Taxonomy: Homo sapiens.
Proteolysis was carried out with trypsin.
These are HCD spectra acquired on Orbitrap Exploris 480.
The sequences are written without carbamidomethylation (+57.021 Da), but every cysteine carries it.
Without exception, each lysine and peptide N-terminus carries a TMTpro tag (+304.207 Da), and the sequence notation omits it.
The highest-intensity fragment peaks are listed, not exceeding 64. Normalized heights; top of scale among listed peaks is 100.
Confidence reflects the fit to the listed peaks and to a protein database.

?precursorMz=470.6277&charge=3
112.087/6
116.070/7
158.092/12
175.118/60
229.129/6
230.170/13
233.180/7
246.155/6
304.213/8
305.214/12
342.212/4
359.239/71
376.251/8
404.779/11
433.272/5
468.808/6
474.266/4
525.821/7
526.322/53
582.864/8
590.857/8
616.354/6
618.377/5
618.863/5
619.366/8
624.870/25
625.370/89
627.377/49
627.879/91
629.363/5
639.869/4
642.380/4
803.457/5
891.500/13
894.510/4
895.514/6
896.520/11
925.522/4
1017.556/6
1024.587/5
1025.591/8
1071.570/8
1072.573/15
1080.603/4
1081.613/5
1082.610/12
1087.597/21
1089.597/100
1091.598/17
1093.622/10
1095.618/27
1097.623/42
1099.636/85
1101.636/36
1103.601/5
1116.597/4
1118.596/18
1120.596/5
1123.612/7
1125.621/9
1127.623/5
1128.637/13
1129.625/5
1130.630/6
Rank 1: AKQDLAR (confidence 0.99)
Mods: only the fixed ones
Molecular formula: C49[13C]14H110N14[15N]4O17
Calculated mass: 1408.8647 Da
Order taken from the database: none
Ions assigned: [(112.087, "R-NH3 immonium"), (158.092, "y1-NH3"), (175.118, "y1"), (229.129, "y2-NH3"), (246.155, "y2"), (305.214, "intact tag"), (342.212, "y3-NH3"), (359.239, "y3"), (376.251, "b1"), (404.779, "b2^2"), (468.808, "b3^2"), (474.266, "y4"), (526.322, "b4^2"), (582.864, "b5^2"), (618.377, "b6^2")]